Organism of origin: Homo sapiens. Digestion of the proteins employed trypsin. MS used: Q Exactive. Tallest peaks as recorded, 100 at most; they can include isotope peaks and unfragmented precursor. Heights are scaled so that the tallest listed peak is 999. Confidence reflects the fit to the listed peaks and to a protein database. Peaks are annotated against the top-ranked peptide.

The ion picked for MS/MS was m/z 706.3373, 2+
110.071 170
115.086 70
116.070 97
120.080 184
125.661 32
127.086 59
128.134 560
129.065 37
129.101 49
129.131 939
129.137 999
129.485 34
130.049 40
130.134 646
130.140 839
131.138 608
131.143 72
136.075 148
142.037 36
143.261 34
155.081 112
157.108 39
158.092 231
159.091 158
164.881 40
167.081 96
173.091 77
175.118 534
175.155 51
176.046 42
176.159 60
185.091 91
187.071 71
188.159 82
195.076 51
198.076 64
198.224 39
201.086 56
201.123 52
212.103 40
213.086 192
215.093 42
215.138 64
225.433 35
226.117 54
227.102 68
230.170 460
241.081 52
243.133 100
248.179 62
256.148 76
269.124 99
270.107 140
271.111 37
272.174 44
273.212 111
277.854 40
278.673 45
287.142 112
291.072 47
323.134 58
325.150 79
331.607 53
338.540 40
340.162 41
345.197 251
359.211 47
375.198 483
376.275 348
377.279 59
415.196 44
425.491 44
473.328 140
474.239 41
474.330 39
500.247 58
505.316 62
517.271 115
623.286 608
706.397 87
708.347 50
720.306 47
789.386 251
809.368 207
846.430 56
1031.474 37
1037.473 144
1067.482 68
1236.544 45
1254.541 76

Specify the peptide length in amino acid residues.
9 amino acid residues.

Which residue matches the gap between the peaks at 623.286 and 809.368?
The residue matching the gap of 186.082 is tryptophan (W), residue mass 186.079.

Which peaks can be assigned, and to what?
129.137: tag reporter | 129.131: tag reporter | 130.140: tag reporter | 130.134: tag reporter | 131.138: tag reporter | 623.286: b3 | 128.134: tag reporter | 175.118: y1 | 375.198: y3 | 230.170: cleaved tag | 345.197: b1 | 789.386: y6 | 158.092: y1-17 | 809.368: b4 | 159.091: imm W | 136.075: imm Y | 1037.473: b6 | 131.143: tag reporter | 1067.482: y8 | 415.196: int(DWI) | 157.108: y1-18

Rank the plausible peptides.
[TMT6plex]-DYDWIN[Deamidated]AER, 0.95

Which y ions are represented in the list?
y1, y3, y6 and y8.

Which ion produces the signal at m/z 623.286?
The ion b3 accounts for m/z 623.286: the first 3 residues (DYD), charge 1+.